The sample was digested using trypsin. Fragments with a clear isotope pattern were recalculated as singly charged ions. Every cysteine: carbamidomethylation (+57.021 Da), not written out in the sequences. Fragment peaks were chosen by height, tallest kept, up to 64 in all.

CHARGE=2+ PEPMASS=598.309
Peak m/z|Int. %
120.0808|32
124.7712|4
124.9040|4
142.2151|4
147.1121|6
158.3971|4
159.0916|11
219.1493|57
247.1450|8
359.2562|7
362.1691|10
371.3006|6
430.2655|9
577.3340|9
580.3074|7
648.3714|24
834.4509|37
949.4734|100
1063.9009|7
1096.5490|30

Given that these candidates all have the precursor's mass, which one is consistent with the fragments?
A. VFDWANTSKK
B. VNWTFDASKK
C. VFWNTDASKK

Answer: A

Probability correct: 0.99
Ions assigned:
147.1121  y(1) +K
577.3340  y(5)
648.3714  y(6) +A
834.4509  y(7) +W
949.4734  y(8) +D
1096.5490  y(9) +F
247.1450  b(2) +VF
362.1691  b(3) +D
219.1493  a(2)
120.0808  imm(F)
159.0916  imm(W)